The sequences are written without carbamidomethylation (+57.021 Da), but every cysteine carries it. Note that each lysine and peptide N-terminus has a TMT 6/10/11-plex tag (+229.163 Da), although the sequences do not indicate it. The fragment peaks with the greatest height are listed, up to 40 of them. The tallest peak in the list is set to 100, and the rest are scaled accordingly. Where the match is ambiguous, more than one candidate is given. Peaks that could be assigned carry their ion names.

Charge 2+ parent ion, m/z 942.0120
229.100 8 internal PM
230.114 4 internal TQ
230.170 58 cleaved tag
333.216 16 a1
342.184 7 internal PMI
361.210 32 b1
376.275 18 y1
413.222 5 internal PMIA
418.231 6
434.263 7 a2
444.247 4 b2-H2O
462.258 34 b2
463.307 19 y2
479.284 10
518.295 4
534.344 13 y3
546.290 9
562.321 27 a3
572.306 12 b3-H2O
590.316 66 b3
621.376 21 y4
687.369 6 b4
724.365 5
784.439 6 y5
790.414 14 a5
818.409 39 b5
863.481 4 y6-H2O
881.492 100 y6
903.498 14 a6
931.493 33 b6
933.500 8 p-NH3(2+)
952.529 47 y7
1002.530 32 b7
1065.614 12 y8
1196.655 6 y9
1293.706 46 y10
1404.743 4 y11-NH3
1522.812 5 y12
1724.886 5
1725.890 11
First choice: MTQPMIAPYSASK (confident)
PTMs: only the fixed ones; Formula: C78[13C]8H141N17[15N]2O23S2; Theoretical neutral mass: 1882.0098 Da; Error: -0.2 ppm; Intensity explained: 93%; Cleavages seen: 12 of 12; Protein match: 11-beta-hydroxysteroid dehydrogenase 1 (Hsd11b1, P50172); Protein's organism: Mus musculus; Order not shown by the fragments: none

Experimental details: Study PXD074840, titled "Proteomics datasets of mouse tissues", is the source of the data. Source organism: Mus musculus. Sample details: strain: C57BL/6N; sex: male and female mixed in TMT set. Enzyme: trypsin. Instrument: Orbitrap Exploris 240, HCD.